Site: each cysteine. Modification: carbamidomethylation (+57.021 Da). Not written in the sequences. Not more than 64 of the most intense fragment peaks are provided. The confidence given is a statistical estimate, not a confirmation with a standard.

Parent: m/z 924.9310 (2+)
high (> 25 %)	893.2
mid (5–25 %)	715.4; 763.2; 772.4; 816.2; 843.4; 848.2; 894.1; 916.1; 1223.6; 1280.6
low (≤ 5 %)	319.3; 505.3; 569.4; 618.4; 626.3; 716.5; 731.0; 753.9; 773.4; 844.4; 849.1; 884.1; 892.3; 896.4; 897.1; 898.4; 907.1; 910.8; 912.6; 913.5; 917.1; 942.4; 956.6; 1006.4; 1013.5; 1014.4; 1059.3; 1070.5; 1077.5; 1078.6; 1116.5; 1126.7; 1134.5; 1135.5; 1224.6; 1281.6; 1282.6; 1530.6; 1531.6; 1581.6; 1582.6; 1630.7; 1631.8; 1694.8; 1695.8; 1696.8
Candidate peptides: no reliable match
Neutral mass: 1847.847 Da

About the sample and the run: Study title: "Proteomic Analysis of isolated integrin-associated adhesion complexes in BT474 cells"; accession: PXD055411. The specimen is from Homo sapiens. Experimental condition: strain: BT474; material: isolated integrin-associated adhesion complexes. The measurements were made on LTQ FT. Fragments were measured at unit resolution, so match them within 0.5 m/z.